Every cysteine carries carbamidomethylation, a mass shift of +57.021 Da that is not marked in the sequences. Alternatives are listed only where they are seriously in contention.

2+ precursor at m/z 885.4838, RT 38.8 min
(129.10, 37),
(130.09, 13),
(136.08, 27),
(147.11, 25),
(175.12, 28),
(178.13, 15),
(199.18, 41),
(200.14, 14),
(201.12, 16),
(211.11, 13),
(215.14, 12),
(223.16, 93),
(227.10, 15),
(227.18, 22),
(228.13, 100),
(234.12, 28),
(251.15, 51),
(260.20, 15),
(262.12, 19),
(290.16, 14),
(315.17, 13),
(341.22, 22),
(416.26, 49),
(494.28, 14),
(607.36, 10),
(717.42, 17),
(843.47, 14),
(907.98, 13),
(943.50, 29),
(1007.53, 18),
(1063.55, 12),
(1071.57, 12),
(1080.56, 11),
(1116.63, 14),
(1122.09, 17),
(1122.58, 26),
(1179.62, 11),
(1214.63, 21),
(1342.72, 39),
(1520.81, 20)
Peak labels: y1 +K 147.11; y2 +L 260.20; y6 717.42; y10 1116.63; y12 +PE 1342.72; b2 +IN 228.13; b3 +L 341.22; y1-H2O 129.10; y1-NH3 130.09; b2-NH3 211.11; a2 200.14; int NLS 315.17
Peptide: INLSPESAQLTLNELK, 90%
Matched intensity: 33% | Bond coverage: 7 of 15 | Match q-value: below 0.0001 | Protein's organism: Echinococcus multilocularis | Observed mass: 1768.953 Da | Order taken from the database: I1-N2, P5-E6, S7-L10, T11-E14

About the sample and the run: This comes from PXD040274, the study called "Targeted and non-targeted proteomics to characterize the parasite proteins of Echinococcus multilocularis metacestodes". Sample: Echinococcus multilocularis. The sample: material: metacestode vesicle tissue; method: nanoLC C18, Q Exactive, data-dependent label-free. Peptides were generated by digestion with trypsin. Dissociation method: HCD.